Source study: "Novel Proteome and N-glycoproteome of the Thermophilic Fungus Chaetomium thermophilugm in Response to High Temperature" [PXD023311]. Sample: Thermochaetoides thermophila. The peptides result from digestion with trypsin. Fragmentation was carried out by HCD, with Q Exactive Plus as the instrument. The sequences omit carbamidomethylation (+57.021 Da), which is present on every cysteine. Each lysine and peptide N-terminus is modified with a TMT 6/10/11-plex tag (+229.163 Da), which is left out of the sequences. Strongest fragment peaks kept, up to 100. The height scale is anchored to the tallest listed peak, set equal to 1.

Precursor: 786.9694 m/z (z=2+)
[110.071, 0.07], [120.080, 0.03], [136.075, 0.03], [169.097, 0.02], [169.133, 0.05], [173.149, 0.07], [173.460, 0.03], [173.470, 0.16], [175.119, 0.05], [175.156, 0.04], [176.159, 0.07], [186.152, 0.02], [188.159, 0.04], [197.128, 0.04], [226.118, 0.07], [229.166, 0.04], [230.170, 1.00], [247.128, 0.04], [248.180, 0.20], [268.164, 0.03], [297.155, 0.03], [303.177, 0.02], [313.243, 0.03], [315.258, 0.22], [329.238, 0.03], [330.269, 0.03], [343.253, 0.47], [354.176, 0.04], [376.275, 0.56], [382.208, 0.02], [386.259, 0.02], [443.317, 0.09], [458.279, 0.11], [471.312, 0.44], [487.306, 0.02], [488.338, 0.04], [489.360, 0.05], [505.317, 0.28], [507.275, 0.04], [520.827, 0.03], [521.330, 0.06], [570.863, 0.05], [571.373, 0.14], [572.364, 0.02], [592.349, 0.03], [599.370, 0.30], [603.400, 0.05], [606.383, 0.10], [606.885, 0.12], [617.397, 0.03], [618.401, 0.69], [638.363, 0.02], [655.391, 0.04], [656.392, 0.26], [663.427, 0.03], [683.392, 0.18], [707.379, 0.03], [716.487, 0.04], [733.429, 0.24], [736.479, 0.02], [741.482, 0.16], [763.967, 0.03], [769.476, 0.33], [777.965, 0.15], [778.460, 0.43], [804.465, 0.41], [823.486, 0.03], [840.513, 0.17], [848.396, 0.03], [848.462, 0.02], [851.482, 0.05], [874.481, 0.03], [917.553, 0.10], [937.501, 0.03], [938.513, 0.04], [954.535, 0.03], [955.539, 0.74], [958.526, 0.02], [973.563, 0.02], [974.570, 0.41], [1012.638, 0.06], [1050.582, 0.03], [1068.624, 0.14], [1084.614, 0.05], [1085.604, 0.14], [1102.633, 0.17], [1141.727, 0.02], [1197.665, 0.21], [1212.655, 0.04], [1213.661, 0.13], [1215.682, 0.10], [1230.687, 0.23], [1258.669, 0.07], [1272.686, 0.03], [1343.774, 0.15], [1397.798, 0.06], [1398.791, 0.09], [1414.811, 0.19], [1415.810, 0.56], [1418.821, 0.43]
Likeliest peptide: LQQGIADIEK
Probability: 0.99
Molecular formula: C64[13C]8H123N15[15N]2O21
Monoisotopic mass: 1571.9289 Da
Matched intensity: 66%
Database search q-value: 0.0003
Taxon: Chaetomium thermophilum
Residues the ladder does not order: none
Identified fragments: 376.28 (y1); 505.32 (y2); 618.40 (y3); 733.43 (y4); 804.47 (y5); 917.55 (y6); 974.57 (y7); 1102.63 (y8); 1230.69 (y9); 343.25 (b1); 471.31 (b2); 599.37 (b3); 656.39 (b4); 769.48 (b5); 840.51 (b6); 955.54 (b7); 1068.62 (b8); 1197.67 (b9); 487.31 (y2-H2O); 1084.61 (y8-H2O); 1085.60 (y8-NH3); 1213.66 (y9-NH3); 823.49 (b6-NH3); 938.51 (b7-NH3); 315.26 (a1); 443.32 (a2); 571.37 (a3); 741.48 (a5); 777.97 (precursor-H2O^2); 778.46 (precursor-NH3^2); 230.17 (whole tag)